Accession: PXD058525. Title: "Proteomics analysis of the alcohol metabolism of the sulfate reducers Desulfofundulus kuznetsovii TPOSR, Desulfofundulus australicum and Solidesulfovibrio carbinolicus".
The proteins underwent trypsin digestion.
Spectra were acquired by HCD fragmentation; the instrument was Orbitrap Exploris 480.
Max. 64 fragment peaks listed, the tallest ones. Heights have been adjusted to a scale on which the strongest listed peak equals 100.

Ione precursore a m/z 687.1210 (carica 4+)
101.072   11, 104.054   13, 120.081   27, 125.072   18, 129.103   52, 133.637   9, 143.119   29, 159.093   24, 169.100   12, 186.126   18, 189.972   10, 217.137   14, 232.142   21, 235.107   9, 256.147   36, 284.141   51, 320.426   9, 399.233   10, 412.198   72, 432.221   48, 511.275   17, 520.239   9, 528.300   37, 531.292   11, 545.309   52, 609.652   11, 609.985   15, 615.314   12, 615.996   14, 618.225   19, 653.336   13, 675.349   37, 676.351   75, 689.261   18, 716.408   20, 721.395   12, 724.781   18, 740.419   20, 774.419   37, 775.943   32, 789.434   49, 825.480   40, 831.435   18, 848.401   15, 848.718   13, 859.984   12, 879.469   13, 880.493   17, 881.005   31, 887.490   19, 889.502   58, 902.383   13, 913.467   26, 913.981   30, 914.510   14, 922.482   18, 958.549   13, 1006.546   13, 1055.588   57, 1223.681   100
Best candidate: NTIKPLVDKWTMASGNSILMLAEGR (0.90)
Precursor mass error: +7.1 ppm
Backbone bonds with an ion: 7 of 24
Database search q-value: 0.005
Source protein: Adenosylhomocysteinase (ahcY, A0A4P6HHK5)
Location: 363-387
Observed mass: 2744.455 Da
Assigned peaks: 232.142 y2; 432.221 y4; 545.309 y5; 676.351 y6; 789.434 y7; 399.233 b10^3+; 922.482 b17^2+; 615.314 b17^3+; 913.467 b17-18^2+; 913.981 b17-17^2+; 104.054 imm M; 159.093 imm W